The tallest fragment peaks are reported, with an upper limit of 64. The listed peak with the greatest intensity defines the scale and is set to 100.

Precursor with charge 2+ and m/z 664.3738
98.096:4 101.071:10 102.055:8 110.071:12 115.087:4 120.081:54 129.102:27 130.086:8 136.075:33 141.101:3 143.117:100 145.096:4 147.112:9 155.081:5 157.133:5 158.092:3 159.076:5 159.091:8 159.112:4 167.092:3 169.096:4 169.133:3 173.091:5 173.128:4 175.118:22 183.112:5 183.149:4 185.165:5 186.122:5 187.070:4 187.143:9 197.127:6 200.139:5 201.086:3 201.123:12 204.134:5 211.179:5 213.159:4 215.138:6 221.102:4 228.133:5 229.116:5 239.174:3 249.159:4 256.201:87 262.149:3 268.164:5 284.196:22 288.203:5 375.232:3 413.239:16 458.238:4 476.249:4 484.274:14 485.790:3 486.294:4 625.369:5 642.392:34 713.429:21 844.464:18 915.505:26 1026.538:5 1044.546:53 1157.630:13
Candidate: [Carbamidomethyl]-LLEAMAPGIISR 0.85
Modified residues: carbamidomethylation on the N-terminus
Formula: C58H102N16O17S
Precursor mass error: +0.1 ppm
Explained intensity: 63%
Cleavages seen: 9 of 11
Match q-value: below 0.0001
Source protein: ATP synthase subunit alpha, chloroplastic (atpA, A0T0F1)
Protein positions: 129-140
Neutral mass: 1326.733 Da
Ion assignments: 102.055 [Imm-E] | 141.101 [internal AP-CO] | 143.117 [a1] | 155.081 [internal PG] | 158.092 [y1-NH3] | 169.096 [internal AP] | 173.091 [internal EA-CO] | 173.128 [internal IS-CO] | 175.118 [y1] | 183.112 [internal IS-H2O] | 201.086 [internal EA] | 201.123 [internal IS] | 256.201 [a2] | 262.149 [y2] | 268.164 [internal PGI] | 284.196 [b2] | 375.232 [y3] | 413.239 [b3] | 484.274 [b4] | 625.369 [y6-NH3] | 642.392 [y6] | 713.429 [y7] | 844.464 [y8] | 915.505 [y9] | 1026.538 [y10-H2O] | 1044.546 [y10] | 1157.630 [y11]

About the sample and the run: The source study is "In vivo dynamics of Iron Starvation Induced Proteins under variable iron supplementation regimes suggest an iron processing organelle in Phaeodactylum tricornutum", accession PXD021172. The origin of the sample is Phaeodactylum tricornutum. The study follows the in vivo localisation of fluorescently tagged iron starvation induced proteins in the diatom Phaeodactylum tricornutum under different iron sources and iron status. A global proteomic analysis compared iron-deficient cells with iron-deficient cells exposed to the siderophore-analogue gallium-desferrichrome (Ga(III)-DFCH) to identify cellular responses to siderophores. Sample conditions: material: cells. enzyme=trypsin. For these measurements the instrument was Q Exactive Plus.